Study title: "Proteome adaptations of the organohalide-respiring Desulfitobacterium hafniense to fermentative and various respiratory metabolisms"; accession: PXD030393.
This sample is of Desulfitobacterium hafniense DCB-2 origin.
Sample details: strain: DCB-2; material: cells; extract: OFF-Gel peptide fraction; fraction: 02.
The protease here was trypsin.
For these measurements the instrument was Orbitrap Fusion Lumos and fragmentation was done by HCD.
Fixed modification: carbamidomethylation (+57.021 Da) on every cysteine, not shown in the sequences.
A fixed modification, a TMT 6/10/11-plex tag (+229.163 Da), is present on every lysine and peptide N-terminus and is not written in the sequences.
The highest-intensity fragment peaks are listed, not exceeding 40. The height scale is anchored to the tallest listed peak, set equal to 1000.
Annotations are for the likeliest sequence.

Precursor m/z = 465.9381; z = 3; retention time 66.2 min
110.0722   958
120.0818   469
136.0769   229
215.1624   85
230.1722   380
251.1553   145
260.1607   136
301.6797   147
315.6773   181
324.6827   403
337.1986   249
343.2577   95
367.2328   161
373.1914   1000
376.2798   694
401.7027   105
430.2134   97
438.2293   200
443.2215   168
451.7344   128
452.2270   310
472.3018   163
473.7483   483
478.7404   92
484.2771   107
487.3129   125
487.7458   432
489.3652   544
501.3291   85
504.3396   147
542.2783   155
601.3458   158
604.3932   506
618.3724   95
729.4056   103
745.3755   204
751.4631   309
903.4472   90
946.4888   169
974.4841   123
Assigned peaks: y1 +K 376.28; y2 +Q 504.34; b1 +I 343.26; b2 +E 472.30; b3 +E 601.35; b4 +Q 729.41; y2-17 487.31; immonium Y 136.08; tag ion 230.17
Peptide call: IEEQYQK
Confidence: 99%
Modifications: only the fixed ones; Chemical formula: C57[13C]8H104N12[15N]2O19; Intensity explained: 20%; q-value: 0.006; Protein match: DNA gyrase subunit A (gyrA, B8FXX1); Organism: Desulfitobacterium hafniense; Measured neutral mass: 1394.792 Da; Residues the ladder does not order: none